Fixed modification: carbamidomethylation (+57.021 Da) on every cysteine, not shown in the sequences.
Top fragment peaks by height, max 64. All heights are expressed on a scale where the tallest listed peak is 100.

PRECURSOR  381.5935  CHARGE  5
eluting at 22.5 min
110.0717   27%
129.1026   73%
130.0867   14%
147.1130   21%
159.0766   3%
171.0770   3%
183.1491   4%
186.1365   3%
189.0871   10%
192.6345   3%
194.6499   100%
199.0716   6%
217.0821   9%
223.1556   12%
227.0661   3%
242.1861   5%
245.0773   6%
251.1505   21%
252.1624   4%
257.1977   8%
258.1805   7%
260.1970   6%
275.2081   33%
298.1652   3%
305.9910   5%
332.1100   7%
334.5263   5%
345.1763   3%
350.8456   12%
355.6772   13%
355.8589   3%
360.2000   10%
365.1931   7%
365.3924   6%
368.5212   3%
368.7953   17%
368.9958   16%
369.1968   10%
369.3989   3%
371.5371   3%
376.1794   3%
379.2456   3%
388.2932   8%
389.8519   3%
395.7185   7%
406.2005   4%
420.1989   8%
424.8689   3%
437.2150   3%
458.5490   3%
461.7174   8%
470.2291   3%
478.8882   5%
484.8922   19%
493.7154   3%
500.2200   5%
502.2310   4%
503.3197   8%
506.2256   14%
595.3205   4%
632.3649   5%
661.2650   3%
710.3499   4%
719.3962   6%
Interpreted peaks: y1 +K 147.1130; y2 +K 275.2081; y3 +L 388.2932; y3++ 194.6499; y4 +D 503.3197; y4++ 252.1624; y5 +E 632.3649; y6 +S 719.3962; y6++ 360.2000; y7++ +A 395.7185; y9+++ +M[+15.9949]K 355.8589; y11+++ +DE 437.2150; b2 +HL 251.1505; b3 +K 379.2456; b5 +SE 595.3205; b5++ 298.1652; b6 +D 710.3499; b6++ 355.6772; b7++ +E 420.1989; b8++ +M[+15.9949] 493.7154; b11+++ +KAS 424.8689; b13+++ +ED 506.2256; y1-H2O 129.1026; y1-NH3 130.0867; y2-H2O 257.1977; y2-NH3 258.1805; y3-NH3++ 186.1365; a2 223.1556; precursor-CH4SO^5 368.7953; internal-AS 159.0766; internal-SE-CO 189.0871; internal-SE-H2O 199.0716; internal-SE 217.0821; internal-ED-H2O 227.0661; internal-LK 242.1861; internal-ED 245.0773; internal-SED 332.1100; internal-KSE 345.1763; H immonium 110.0717; precursor-CH4SO^5 isotope 368.9958; precursor-CH4SO^5 2nd isotope 369.1968; precursor-CH4SO^5 3rd isotope 369.3989
What it could be:
1) HLKSEDEM[+15.9949]KASEDLKK, probability 0.99
Modifications: oxidation on M8; Calculated mass: 1902.9357 Da; Matched intensity: 82%; From protein: Myoglobin (MB, P02144); Protein positions: 49-64

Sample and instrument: The biological source of the sample is Homo sapiens. Proteins were cut into peptides with trypsin. The method of fragmentation was HCD.